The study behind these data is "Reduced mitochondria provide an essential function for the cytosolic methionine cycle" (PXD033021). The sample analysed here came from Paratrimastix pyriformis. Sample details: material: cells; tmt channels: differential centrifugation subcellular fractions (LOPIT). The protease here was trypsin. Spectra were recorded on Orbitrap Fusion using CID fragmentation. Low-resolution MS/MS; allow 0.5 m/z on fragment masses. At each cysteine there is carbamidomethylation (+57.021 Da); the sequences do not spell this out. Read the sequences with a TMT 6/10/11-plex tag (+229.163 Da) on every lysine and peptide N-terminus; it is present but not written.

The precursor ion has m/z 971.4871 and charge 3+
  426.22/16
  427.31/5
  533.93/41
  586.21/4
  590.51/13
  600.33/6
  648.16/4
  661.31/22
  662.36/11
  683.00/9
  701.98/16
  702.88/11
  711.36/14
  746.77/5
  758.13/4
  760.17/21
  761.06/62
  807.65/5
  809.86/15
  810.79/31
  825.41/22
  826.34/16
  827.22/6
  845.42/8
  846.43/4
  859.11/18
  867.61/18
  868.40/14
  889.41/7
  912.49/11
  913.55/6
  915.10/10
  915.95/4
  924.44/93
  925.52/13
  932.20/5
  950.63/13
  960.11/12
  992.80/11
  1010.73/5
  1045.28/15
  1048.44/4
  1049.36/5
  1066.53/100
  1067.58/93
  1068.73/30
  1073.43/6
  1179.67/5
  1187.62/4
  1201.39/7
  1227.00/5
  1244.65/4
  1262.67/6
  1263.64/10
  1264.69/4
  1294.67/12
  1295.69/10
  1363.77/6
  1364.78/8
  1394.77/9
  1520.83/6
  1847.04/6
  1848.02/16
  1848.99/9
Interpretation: LTGCPSSGCITGVVDLPGSPQSSPGPR
Probability correct: 99%
Modifications: only the fixed ones
Chemical formula: C119[13C]4H203N34[15N]O42S2
Monoisotopic mass: 2911.4371 Da
Matched intensity: 50%
Cleavages seen: 13 of 26
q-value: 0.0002
Organism: Paratrimastix pyriformis
Neutral mass: 2911.439 Da
Peaks accounted for: 426.22 (y4), 427.31 (y4 13C), 533.93 (y11(2+)), 590.51 (y12(2+)), 600.33 (y6), 648.16 (y13(2+)), 661.31 (b4), 662.36 (b4 13C), 711.36 (y7-NH3), 746.77 (y15(2+)), 760.17 (b13(2+)), 809.86 (b14(2+)), 825.41 (y8), 845.42 (b6), 846.43 (b6 13C), 867.61 (b15(2+)), 912.49 (y9), 913.55 (y9 13C), 915.10 (b16-H2O(2+)), 924.44 (b16(2+)), 1048.44 (y11-H2O), 1066.53 (y11), 1179.67 (y12), 1262.67 (b10), 1294.67 (y13), 1295.69 (y13 13C), 1363.77 (b11), 1847.04 (b16)